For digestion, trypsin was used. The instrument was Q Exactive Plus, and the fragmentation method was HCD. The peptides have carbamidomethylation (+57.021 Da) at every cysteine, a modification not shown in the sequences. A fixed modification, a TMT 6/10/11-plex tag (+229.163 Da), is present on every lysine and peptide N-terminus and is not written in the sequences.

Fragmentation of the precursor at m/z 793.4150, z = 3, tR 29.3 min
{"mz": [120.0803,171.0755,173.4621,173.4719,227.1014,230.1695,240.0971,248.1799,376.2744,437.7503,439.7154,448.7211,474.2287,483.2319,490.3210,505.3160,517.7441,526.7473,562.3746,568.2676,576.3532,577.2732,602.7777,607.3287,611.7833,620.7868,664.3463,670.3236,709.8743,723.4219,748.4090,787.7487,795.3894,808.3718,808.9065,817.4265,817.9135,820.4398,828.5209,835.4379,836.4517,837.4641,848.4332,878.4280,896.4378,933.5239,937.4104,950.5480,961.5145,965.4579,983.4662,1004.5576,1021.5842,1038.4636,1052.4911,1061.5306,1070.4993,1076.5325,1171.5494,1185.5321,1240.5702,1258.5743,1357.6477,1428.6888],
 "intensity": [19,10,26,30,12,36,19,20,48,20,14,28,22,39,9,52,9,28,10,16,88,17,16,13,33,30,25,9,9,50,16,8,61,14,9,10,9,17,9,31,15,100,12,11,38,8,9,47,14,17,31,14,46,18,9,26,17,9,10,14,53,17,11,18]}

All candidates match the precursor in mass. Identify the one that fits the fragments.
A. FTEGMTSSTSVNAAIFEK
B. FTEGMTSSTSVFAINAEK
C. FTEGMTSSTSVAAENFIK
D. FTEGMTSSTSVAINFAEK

Best fit: D
The b and y ion matches total 12 for A, 13 for B, 13 for C and 17 for D.

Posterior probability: 99%
Annotated peaks: 120.0803 -> Imm-F | 230.1695 -> tag ion | 376.2744 -> y1 | 505.3160 -> y2 | 576.3532 -> y3 | 607.3287 -> b3 | 664.3463 -> b4 | 723.4219 -> y4 | 795.3894 -> b5 | 820.4398 -> y5-17 | 837.4641 -> y5 | 878.4280 -> b6-18 | 896.4378 -> b6 | 933.5239 -> y6-17 | 950.5480 -> y6 | 965.4579 -> b7-18 | 983.4662 -> b7 | 1004.5576 -> y7-17 | 1021.5842 -> y7 | 1052.4911 -> b8-18 | 1070.4993 -> b8 | 1171.5494 -> b9 | 1240.5702 -> b10-18 | 1258.5743 -> b10 | 1357.6477 -> b11 | 1428.6888 -> b12